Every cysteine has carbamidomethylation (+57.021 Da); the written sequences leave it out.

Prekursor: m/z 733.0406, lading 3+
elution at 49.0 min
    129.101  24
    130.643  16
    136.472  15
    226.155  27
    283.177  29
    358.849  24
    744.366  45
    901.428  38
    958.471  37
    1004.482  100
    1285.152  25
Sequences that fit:
1. PGKLFDYFPKPYPNSEAAR	60%
2. anything else	40%
Fragment ions:
    129.101  24 <?>
    130.643  16 <?>
    136.472  15 <?>
    226.155  27 <internal-PK>
    283.177  29 <b3>
    358.849  24 <?>
    744.366  45 <y7>
    901.428  38 <y15(2+)>
    958.471  37 <?>
    1004.482  100 <y9>
    1285.152  25 <?>

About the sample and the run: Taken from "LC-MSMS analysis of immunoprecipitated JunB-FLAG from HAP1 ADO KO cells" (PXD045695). The sample under study is from Homo sapiens. The proteins had been digested by trypsin. Fragmentation by HCD; spectra measured on Orbitrap Eclipse.